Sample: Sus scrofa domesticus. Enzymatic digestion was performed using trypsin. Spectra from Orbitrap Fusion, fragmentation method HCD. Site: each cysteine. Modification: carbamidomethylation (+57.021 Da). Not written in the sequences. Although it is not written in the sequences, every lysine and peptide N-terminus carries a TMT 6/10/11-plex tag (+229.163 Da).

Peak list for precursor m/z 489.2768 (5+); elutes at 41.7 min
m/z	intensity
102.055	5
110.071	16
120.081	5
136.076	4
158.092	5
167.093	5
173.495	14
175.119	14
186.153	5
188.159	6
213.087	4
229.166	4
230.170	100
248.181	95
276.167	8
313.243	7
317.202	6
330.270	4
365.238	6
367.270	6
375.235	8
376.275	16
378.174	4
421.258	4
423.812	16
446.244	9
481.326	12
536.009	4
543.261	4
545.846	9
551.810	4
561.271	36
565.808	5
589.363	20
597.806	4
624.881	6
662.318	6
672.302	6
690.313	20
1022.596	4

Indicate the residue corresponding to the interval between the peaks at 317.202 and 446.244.
The step is 129.042; glutamate (E) has residue mass 129.043 and matches it.

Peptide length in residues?
It has 13 residues.

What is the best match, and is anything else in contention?
#1 SEDEM[Oxidation]KASEDLKK | 99%

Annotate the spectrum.
whole tag	230.170
b3	561.271
y6^2	589.363
b4	690.313
y3^2	423.812
y1	376.275
y4^2	481.326
b2	446.244
y5^2	545.846
y2^2	367.270
y7^2	624.881
b4-18	672.302
a4	662.318
b1	317.202
imm(E)	102.055
y8^3	536.009
b6^2	597.806
b3-18	543.261